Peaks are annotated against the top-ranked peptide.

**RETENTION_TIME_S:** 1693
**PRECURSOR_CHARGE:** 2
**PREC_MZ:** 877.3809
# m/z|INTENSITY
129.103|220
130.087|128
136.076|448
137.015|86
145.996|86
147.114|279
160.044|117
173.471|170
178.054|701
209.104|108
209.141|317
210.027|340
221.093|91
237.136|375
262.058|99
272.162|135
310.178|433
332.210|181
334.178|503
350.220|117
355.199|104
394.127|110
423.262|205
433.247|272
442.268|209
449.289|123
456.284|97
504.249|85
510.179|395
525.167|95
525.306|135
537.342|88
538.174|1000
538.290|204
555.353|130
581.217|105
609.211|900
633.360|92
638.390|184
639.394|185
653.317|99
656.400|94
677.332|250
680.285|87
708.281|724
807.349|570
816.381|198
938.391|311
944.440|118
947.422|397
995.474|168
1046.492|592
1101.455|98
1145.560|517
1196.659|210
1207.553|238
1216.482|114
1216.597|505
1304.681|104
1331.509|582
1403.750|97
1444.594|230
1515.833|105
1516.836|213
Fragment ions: 147.114: y1 +K; 310.178: y2 +Y; 423.262: y3 +L; 538.290: y4 +D; 653.317: y5 +D; 816.381: y6 +Y; 947.422: y7 +M; 1046.492: y8 +V; 1145.560: y9 +V; 1216.597: y10 +A; 677.332: y11++ +H; 538.174: b5; 609.211: b6 +A; 708.281: b7 +V; 807.349: b8 +V; 938.391: b9 +M; 1101.455: b10 +Y; 1216.482: b11 +D; 1331.509: b12 +D; 1444.594: b13 +L; 129.103: y1-H2O; 130.087: y1-NH3; 510.179: a5; 581.217: a6; 680.285: a7; 209.104: internal-HA; 394.127: internal-YDD; 525.167: internal-MYDD; 136.076: immonium Y
Hits:
- DN(-17.03)GMHAVVMYDDLYK, 70%

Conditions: The biological source of the sample is Candidatus Kuenenia stuttgartensis. Conditions of this sample: run type: fraction series; strain: CSTR1; material: cell extract; extract: size exclusion fraction F3 (0.5 mL); fraction: F3. Digestion protease: trypsin. Instrument: Orbitrap Fusion (fragmentation by HCD).